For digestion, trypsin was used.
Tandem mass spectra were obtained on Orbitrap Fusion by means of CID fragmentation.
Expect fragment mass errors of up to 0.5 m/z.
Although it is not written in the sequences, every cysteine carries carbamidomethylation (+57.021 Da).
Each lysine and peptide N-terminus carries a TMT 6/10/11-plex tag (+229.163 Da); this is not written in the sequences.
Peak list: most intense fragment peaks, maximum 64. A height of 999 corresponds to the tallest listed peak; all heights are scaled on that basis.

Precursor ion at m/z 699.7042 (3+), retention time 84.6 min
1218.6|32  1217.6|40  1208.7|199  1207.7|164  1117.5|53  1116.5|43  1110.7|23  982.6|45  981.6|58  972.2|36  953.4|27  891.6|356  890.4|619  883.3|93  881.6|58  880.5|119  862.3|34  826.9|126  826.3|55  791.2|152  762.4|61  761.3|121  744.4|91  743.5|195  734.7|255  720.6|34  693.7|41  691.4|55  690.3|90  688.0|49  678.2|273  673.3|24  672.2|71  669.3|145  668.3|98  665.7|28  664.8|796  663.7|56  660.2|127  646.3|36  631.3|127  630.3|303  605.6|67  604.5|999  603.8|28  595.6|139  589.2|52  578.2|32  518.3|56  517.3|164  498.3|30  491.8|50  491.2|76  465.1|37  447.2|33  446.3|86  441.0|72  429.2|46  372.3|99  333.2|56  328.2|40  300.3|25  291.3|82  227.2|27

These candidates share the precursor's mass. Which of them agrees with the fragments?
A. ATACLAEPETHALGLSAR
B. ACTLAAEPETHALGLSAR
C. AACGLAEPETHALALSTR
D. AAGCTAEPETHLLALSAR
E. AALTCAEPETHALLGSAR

D = AAGCTAEPETHLLALSAR. b and y ion matches: 4 for A, 4 for B, 3 for C, 26 for D and 3 for E.

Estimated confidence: 99%
Assignments:
- y3, 333.2
- b2 or y7^2, 372.3
- y4, 446.3
- y4 iso1, 447.2
- y9^2, 491.2
- y5, 517.3
- y5 iso1, 518.3
- b4, 589.2
- y11^2, 604.5
- y6, 630.3
- y6 iso1, 631.3
- b11^2, 678.2
- b5, 690.3
- b12^2, 734.7
- y7, 743.5
- y7 iso1, 744.4
- b6, 761.3
- b6 iso1, 762.4
- b13^2, 791.2
- y8, 880.5
- y8 iso1, 881.6
- b15^2, 883.3
- b7, 890.4
- b7 iso1, 891.6
- y9, 981.6
- y9 iso1, 982.6
- y10, 1110.7
- b9, 1116.5
- y11, 1207.7
- b10, 1217.6
- b10 iso1, 1218.6